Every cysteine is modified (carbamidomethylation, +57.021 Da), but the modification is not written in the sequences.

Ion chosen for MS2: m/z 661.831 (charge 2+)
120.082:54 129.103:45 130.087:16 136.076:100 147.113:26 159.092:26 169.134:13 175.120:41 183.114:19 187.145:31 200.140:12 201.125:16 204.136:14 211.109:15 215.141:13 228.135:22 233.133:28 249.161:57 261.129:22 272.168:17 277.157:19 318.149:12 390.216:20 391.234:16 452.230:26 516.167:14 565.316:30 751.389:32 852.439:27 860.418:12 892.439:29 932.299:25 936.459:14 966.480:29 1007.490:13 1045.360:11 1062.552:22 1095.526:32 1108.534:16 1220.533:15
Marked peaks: 136.08 [imm(Y)], 159.09 [imm(W)], 175.12 [y1], 200.14 [a2], 211.11 [b2-NH3], 228.14 [b2], 452.23 [y3], 565.32 [y4], 751.39 [y5], 852.44 [y6], 966.48 [y7], 1095.53 [y8]
Likeliest peptide: LNENTWLNYR
Estimated confidence: very high
Chemical formula: C59H87N17O18; Monoisotopic mass: 1321.6415 Da; Share of listed intensity explained: 39%; Cleavages seen: 7 of 9; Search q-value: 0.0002; Order not fixed by the main ion series: L1-N2, N8-Y9

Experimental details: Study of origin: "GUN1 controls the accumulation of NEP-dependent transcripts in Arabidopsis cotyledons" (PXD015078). The sample was prepared from Arabidopsis thaliana. Soluble protein extracts from 6-day-old seedlings grown on plates with or without the plastid translation inhibitor lincomycin were analysed by DDA proteomics to find chloroplast transit peptide fragments. Wild type and gun1 mutants were compared; the runs here are wild type (Col-0) only. Sample conditions: strain: Col-0; genotype: wild type; material: seedlings (cotyledons); treatment: none (no lincomycin); time: 6 days after sowing; extract: soluble protein fraction. Protease: trypsin. Data acquired on Q Exactive.